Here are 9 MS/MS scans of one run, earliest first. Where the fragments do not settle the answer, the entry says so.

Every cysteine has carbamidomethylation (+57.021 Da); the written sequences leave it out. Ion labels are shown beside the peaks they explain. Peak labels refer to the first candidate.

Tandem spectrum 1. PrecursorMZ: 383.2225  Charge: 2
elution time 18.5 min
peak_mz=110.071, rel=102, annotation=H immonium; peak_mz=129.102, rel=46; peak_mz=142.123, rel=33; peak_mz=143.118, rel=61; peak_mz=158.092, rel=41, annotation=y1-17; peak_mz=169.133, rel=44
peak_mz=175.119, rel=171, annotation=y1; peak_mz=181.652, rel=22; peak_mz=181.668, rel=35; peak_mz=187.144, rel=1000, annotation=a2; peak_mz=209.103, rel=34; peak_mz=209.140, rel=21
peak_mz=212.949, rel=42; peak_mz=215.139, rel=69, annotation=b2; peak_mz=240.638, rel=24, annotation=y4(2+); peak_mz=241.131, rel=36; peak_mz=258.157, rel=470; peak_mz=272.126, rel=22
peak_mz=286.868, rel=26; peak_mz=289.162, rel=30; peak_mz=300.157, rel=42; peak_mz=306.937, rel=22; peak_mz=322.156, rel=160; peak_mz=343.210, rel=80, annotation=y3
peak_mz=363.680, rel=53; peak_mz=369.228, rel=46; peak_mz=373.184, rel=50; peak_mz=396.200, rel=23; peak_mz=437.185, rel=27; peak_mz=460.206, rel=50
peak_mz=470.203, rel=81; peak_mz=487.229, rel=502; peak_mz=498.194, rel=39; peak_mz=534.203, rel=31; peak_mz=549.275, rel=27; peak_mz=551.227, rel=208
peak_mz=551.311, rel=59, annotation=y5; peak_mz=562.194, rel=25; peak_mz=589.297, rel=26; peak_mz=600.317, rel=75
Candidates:
  TLAHPAR, probability 0.35
Observed mass: 764.430 Da

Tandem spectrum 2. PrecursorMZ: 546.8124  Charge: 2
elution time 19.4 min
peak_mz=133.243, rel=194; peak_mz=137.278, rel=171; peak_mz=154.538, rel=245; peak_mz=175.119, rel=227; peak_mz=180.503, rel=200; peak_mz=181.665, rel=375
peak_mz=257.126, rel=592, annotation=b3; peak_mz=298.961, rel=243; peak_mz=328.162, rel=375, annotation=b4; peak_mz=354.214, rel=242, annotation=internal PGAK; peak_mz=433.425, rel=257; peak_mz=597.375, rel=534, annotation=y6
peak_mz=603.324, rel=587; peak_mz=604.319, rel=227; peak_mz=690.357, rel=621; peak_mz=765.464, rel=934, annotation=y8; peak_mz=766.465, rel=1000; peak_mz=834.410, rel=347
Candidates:
  AANAPAPGAKPK, probability 0.70
Observed mass: 1091.610 Da

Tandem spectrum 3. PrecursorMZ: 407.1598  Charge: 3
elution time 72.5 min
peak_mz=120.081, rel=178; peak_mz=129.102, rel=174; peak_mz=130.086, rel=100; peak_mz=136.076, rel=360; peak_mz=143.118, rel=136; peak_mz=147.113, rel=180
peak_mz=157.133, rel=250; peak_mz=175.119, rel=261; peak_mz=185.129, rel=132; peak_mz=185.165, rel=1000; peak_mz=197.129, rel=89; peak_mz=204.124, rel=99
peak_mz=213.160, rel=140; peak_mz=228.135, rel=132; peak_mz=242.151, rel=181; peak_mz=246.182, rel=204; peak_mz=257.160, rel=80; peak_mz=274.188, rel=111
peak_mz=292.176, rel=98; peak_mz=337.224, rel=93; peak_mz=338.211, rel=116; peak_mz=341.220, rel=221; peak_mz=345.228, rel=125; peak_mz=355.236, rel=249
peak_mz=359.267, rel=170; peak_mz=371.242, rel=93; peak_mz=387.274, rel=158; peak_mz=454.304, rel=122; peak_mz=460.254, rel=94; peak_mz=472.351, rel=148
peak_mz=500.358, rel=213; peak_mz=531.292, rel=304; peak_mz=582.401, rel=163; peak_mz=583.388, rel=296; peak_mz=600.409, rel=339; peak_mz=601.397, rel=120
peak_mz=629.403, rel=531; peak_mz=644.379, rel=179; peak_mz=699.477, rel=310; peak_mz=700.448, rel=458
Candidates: none found
Observed mass: 1218.458 Da

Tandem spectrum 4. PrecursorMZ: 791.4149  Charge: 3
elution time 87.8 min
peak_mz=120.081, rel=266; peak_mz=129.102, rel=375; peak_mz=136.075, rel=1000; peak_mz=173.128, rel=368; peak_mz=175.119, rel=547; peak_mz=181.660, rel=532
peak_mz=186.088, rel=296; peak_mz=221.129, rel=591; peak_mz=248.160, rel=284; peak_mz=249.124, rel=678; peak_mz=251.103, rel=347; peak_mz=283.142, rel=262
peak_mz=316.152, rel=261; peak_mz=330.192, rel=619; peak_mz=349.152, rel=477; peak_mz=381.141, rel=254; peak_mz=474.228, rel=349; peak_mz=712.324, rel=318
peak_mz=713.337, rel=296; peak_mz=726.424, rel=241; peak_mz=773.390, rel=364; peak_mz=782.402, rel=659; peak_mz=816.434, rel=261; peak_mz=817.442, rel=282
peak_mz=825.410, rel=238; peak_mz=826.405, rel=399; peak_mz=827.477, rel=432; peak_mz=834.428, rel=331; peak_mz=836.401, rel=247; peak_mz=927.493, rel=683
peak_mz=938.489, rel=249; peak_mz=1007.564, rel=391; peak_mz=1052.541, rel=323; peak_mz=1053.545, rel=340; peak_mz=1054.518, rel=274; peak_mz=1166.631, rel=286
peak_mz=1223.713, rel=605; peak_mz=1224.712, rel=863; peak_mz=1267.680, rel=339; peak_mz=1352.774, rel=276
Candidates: no confident match
Observed mass: 2371.223 Da

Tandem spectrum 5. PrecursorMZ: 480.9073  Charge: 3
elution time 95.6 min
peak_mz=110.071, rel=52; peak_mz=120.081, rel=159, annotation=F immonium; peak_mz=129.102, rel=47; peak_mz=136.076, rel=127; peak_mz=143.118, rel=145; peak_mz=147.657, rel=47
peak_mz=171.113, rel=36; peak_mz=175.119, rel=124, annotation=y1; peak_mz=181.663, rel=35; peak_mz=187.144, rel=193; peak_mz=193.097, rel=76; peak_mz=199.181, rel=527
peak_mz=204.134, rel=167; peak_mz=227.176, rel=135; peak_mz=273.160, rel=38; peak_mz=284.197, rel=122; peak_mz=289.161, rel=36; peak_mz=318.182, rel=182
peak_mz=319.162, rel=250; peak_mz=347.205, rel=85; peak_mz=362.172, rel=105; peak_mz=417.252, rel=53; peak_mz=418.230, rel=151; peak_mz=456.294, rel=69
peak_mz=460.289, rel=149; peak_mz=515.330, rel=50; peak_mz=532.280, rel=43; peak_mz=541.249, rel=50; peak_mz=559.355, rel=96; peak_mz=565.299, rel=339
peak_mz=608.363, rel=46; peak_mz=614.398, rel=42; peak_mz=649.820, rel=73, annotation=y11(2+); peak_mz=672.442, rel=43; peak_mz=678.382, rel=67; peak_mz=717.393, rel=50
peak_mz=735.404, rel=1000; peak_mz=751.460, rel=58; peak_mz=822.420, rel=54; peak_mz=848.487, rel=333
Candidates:
  AAGFSDRPFSVMR, probability 0.60
Observed mass: 1439.700 Da
Probably mixed in: ILGIFVDGK (2+, m/z 481.29): y2 204.13; b2 227.18; b3 284.20; y3 319.16; y4 418.23; y5 565.30; y6 678.38; y7 735.40; y8 848.49

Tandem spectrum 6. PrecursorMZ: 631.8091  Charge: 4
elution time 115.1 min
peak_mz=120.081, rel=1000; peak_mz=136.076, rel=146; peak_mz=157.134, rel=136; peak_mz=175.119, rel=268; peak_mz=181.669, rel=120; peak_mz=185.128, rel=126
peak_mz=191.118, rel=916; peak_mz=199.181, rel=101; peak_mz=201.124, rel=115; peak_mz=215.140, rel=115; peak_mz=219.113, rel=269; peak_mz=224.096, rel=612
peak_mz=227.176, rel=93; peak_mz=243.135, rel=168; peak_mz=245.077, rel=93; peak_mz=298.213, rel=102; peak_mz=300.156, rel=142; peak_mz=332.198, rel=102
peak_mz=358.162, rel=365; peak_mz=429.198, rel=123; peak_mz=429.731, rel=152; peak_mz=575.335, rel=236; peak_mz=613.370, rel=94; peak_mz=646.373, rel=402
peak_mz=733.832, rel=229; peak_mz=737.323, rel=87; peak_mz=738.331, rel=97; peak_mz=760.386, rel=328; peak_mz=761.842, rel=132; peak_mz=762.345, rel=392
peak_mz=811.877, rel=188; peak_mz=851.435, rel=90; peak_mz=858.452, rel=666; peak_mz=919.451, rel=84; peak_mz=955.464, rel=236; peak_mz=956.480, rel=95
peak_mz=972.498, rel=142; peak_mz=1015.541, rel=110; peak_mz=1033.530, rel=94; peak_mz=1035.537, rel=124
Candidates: unassigned
Observed mass: 2523.207 Da

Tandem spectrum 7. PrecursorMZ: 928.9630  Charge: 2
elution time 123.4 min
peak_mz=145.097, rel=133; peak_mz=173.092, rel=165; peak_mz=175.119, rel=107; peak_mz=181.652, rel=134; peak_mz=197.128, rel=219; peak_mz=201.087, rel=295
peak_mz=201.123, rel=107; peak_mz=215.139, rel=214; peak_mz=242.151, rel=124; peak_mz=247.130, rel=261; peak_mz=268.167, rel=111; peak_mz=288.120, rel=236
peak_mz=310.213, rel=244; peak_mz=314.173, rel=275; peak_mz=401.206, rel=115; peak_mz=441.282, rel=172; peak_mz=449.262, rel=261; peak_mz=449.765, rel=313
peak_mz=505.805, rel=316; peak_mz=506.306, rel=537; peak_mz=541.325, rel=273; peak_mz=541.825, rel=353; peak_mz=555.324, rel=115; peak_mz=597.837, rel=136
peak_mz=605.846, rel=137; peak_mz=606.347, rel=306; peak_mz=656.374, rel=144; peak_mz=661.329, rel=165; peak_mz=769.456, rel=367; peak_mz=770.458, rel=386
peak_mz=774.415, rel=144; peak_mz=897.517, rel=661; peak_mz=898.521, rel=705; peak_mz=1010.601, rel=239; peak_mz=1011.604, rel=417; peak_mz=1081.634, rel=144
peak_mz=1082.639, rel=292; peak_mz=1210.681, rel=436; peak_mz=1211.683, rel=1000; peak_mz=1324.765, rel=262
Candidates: unknown
Observed mass: 1855.911 Da
Some peaks fit a peptide that may have been co-isolated: KGAALNTIQIAELLTADL (2+, m/z 928.03): y2 247.13; b5 441.28; b6 555.32; b7 656.37; b8 769.46; b9 897.52; b10 1010.60; b11 1081.63; b12 1210.68

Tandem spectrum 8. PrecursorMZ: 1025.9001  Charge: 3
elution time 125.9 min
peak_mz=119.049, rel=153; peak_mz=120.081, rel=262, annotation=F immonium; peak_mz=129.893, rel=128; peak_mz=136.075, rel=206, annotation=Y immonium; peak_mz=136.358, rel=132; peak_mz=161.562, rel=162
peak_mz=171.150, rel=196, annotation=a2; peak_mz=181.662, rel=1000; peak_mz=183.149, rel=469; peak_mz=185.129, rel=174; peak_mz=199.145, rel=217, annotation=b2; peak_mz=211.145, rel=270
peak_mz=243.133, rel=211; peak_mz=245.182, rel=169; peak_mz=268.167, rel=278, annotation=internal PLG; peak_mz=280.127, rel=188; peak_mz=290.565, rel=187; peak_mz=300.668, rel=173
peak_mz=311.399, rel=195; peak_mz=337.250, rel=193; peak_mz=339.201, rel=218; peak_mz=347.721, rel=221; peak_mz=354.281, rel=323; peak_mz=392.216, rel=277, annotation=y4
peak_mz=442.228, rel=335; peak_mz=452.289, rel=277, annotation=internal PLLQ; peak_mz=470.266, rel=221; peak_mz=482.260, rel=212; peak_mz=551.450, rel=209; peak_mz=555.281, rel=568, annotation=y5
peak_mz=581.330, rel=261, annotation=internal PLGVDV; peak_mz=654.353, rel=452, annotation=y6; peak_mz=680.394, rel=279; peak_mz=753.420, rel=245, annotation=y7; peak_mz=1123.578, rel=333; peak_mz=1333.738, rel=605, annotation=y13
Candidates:
  VVLDNVFATPLLQQGFPLGVDVVVYSGTK, probability 0.90
Chemical formula: C144H227N33O41; Species: Mycobacterium tuberculosis; Observed mass: 3074.678 Da; Order not fixed by the main ion series: L3-F16, P17-V22, S26-K29

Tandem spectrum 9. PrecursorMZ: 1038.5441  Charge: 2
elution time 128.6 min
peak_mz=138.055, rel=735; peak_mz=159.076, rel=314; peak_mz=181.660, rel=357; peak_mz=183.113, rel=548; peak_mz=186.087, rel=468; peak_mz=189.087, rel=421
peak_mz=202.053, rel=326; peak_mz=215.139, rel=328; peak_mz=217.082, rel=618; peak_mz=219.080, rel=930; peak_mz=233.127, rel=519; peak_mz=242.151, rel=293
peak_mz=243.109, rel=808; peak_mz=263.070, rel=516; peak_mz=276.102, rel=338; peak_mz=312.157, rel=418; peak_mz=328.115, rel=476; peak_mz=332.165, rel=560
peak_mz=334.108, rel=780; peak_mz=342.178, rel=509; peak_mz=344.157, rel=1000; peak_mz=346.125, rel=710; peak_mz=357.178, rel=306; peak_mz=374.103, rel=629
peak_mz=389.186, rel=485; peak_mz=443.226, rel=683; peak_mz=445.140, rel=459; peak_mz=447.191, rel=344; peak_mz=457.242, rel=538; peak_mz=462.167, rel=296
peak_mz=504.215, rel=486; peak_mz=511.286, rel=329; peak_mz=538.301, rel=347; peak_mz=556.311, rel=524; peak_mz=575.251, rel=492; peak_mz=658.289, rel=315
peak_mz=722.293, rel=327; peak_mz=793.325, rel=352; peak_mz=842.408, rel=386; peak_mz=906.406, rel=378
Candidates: unassigned
Observed mass: 2075.074 Da

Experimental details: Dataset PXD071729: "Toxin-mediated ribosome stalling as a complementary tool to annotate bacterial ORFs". Taxon: Mycobacterium tuberculosis H37Rv. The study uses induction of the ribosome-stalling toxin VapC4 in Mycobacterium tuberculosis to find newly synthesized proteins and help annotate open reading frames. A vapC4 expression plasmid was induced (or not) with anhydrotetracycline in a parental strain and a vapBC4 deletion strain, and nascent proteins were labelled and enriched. Cultures induced with anhydrotetracycline 36 h, labelled with azidohomoalanine 12 h; newly synthesized proteins captured on alkyne click-chemistry resin, on-column trypsin digestion; label-free LC-MS/MS on Orbitrap Eclipse. Protease used: trypsin. The instrument used was Orbitrap Eclipse.